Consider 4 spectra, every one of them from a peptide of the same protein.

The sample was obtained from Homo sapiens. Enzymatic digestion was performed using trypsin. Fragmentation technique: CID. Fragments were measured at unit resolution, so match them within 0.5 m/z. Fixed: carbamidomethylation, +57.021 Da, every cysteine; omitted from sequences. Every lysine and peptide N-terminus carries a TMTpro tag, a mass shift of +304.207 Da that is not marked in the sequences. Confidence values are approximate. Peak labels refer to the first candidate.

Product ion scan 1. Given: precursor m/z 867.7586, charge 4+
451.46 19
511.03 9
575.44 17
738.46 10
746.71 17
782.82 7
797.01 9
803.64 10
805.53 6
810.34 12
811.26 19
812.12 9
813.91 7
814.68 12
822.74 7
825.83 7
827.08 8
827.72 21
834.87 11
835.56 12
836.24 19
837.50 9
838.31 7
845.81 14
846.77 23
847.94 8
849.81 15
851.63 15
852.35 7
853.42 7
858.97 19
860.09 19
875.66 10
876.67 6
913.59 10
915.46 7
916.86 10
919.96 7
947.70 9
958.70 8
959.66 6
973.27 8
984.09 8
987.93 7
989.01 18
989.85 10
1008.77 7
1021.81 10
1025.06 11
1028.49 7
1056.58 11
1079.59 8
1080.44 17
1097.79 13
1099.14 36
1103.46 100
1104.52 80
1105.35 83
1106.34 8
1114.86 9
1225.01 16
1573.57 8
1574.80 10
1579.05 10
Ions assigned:
| m/z | ion |
|---|---|
| 451.46 | y1 |
| 511.03 | y3²⁺ |
| 827.72 | y13³⁺ |
| 811.26 | b9²⁺ |
| 875.66 | b10²⁺ |
| 1225.01 | b16²⁺ |
| 746.71 | b4 or b8²⁺ |
Assignment: TILNLEAKEEPETIEEHKK (prob. 0.99)

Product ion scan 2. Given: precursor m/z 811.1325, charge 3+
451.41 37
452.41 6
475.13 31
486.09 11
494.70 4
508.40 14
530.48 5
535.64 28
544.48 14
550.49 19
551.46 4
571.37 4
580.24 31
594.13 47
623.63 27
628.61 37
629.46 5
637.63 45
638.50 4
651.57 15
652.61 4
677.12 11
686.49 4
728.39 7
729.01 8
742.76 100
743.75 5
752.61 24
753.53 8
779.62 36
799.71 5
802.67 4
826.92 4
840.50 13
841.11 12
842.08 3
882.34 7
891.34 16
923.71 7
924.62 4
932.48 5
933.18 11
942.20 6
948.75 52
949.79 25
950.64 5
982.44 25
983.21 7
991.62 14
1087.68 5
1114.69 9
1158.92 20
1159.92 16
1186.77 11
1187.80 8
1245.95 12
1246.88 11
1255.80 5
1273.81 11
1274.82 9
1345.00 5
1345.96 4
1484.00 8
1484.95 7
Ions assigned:
| m/z | ion |
|---|---|
| 451.41 | y1 |
| 550.49 | y2 |
| 651.57 | y3 |
| 752.61 | y4 |
| 948.75 | y6 |
| 475.13 | y6²⁺ |
| 1158.92 | y8 |
| 580.24 | y8²⁺ |
| 1245.95 | y9 |
| 623.63 | y9²⁺ |
| 1345.00 | y10 |
| 571.37 | b2 |
| 1087.68 | b8 |
| 544.48 | b8²⁺ |
| 1186.77 | b9 |
| 594.13 | b9²⁺ |
| 1273.81 | b10 |
| 637.63 | b10²⁺ |
| 1484.00 | b12 |
| 742.76 | b12²⁺ |
| 840.50 | b14²⁺ |
| 891.34 | b15²⁺ |
| 1255.80 | b10-H2O |
| 628.61 | b10-H2O²⁺ |
| 677.12 | b11-H2O²⁺ |
| 452.41 | y1+i |
| 551.46 | y2+i |
| 652.61 | y3+i |
| 753.53 | y4+i |
| 949.79 | y6+i |
| 1159.92 | y8+i |
| 1187.80 | b9+i |
| 1246.88 | y9+i |
| 1274.82 | b10+i |
| 1345.96 | y10+i |
| 1484.95 | b12+i |
Assignment: EHASGDSVVSPLPVTTVK (prob. 0.99)

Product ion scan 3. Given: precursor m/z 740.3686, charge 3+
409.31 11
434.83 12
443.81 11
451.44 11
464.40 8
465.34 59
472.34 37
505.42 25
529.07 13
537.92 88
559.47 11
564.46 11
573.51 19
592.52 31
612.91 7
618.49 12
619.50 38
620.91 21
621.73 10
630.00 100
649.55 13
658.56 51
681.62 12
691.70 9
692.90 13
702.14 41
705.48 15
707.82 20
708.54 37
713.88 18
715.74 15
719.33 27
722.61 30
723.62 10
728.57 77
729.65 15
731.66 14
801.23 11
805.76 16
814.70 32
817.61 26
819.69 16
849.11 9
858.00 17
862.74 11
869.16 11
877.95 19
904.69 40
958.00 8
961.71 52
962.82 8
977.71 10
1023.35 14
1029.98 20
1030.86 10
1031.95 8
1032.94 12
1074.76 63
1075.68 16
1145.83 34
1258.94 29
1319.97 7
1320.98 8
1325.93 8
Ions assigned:
| m/z | ion |
|---|---|
| 505.42 | y4 |
| 592.52 | y5 |
| 705.48 | y6 |
| 819.69 | y7 |
| 977.71 | y9 |
| 1074.76 | y10 |
| 537.92 | y10²⁺ |
| 1258.94 | y12 |
| 630.00 | y12²⁺ |
| 658.56 | y13²⁺ |
| 702.14 | y14²⁺ |
| 801.23 | y16²⁺ |
| 465.34 | b1 |
| 619.50 | b3 |
| 817.61 | b5 |
| 904.69 | b6 |
| 961.71 | b7 |
| 1145.83 | b9 |
| 573.51 | b9²⁺ |
| 814.70 | b14²⁺ |
| 1023.35 | b18²⁺ |
| 564.46 | b9-H2O²⁺ |
| 612.91 | b10-H2O²⁺ |
| 805.76 | b14-H2O²⁺ |
| 849.11 | b15-H2O²⁺ |
| 962.82 | b7+i |
| 1075.68 | y10+i |
Assignment: CPGPTSGPSPGTNLSGCIR (prob. 0.99)

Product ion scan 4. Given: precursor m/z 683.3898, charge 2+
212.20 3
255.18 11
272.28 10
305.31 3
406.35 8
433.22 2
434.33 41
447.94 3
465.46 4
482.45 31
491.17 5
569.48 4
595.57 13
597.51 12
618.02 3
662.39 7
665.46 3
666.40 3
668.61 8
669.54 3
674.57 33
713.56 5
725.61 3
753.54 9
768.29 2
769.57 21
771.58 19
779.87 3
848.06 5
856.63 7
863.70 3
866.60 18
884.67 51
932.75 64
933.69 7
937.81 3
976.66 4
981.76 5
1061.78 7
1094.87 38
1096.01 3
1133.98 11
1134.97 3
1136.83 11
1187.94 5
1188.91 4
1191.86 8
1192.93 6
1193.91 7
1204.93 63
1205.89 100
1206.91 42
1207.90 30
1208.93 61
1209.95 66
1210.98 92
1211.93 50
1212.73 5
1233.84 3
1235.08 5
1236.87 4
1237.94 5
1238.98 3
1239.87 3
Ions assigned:
| m/z | ion |
|---|---|
| 272.28 | y2 |
| 482.45 | y4 |
| 595.57 | y5 |
| 769.57 | y7 |
| 932.75 | y8 |
| 434.33 | b1 |
| 597.51 | b2 |
| 771.58 | b4 |
| 884.67 | b5 |
| 981.76 | b6 |
| 1094.87 | b7 |
| 1191.86 | b8 |
| 465.46 | y4-NH3 |
| 665.46 | y6-NH3 |
| 753.54 | b4-H2O |
| 866.60 | b5-H2O |
| 406.35 | a1 |
| 569.48 | a2 |
| 856.63 | a5 |
| 674.57 | precursor-H2O²⁺ |
| 933.69 | y8+i |
| 1096.01 | b7+i |
| 1192.93 | b8+i |
Assignment: EYSSLPLPR (prob. 0.99)

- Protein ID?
  Inositol 1,4,5-triphosphate receptor associated 2 (IRAG2, Q12912).

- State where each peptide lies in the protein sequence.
  CPGPTSGPSPGTNLSGCIR (38-56), EYSSLPLPR (81-89), TILNLEAKEEPETIEEHKK (157-175), EHASGDSVVSPLPVTTVK (176-193).

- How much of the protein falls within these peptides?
  Of the 555 residues in the protein, the peptides cover 65, or 12%.